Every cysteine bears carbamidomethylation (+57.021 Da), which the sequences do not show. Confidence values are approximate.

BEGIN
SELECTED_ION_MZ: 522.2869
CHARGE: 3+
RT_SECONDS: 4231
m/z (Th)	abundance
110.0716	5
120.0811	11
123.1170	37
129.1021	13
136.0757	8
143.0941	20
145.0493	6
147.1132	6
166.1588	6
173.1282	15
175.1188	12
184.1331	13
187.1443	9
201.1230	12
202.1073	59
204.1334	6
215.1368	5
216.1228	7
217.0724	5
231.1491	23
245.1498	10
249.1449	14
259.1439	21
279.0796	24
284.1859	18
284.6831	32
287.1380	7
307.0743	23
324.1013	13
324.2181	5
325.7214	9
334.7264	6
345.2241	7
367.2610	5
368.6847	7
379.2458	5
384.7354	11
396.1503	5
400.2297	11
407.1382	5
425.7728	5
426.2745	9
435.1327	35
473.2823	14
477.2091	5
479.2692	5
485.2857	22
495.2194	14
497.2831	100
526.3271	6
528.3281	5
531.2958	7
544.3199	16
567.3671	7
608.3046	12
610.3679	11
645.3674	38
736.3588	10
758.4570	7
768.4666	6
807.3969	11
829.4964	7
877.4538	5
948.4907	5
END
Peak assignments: 175.1188 y1; 345.2241 y3; 473.2823 y4; 544.3199 y5; 645.3674 y6; 758.4570 y7; 829.4964 y8; 479.2692 y13(3+); 396.1503 b3; 495.2194 b4; 608.3046 b5; 736.3588 b6; 368.6847 b6(2+); 807.3969 b7; 477.2091 b4-H2O; 110.0716 imm. H
Peptide matches:
1) (ac)-SHEVIQALTAQGIR: 0.85
2) something unlisted: 0.15
Elemental formula: C67H113N21O22
Explained intensity: 20%
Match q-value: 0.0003
Protein: N-acetylglucosamine-6-phosphate deacetylase (Amdhd2, Q8JZV7)
Protein's organism: Mus musculus
Measured neutral mass: 1563.839 Da
Order not shown by the fragments: H2-E3, G12-I13

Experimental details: The sample comes from Mus musculus. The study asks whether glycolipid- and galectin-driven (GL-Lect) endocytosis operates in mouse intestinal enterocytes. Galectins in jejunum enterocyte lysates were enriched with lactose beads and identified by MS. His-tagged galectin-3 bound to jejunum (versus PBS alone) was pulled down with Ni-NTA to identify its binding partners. Conditions of this sample: strain: C57BL/6; material: jejunum enterocytes. The proteins underwent trypsin digestion. The peptide ions were fragmented by HCD.